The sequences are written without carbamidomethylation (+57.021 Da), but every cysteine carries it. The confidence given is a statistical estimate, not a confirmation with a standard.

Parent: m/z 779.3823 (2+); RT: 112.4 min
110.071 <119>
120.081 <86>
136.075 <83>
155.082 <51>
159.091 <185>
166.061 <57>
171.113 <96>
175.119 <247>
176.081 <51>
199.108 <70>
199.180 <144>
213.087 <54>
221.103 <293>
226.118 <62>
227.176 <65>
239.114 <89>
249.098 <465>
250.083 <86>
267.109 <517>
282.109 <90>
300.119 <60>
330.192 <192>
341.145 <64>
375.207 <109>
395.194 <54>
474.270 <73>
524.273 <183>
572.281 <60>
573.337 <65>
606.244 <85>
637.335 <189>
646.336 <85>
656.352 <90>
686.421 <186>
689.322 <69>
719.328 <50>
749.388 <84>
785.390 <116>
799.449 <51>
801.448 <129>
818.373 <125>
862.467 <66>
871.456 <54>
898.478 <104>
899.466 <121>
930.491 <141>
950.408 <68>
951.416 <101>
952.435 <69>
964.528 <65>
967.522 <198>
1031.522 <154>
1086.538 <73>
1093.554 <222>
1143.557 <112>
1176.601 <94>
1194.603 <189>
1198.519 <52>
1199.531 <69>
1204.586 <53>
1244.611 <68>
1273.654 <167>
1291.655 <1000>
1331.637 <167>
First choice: EHPTYEDIVGLER
Chance of being right: 0.99
Mods: none
Precursor error: +1.9 ppm
Intensity explained: 49%
Bonds covered: 9 of 12
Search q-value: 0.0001
Protein's organism: Mycobacterium tuberculosis
Ion assignments: 175.12 [y1]; 474.27 [y4]; 573.34 [y5]; 686.42 [y6]; 801.45 [y7]; 930.49 [y8]; 1093.55 [y9]; 1194.60 [y10]; 1291.66 [y11]; 646.34 [y11++]; 267.11 [b2]; 1176.60 [y10-H2O]; 1273.65 [y11-H2O]; 249.10 [b2-H2O]; 239.11 [a2]; 171.11 [GL internal]; 199.11 [PT internal]; 606.24 [PTYED internal]; 719.33 [PTYEDI internal]; 110.07 [imm(H)]; 136.08 [imm(Y)]
Probable second peptide in the scan: ILSTGGMLEAAHTTR, 2+, precursor 779.41. Ions: 227.18 [b2]; 656.35 [y6]; 785.39 [y7]; 898.48 [y8]; 1086.54 [y10]; 1143.56 [y11]; 1244.61 [y12]; 1331.64 [y13]

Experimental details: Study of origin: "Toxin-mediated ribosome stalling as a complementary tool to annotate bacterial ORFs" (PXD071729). Source organism: Mycobacterium tuberculosis H37Rv. The digesting enzyme was trypsin. Measured on Orbitrap Eclipse.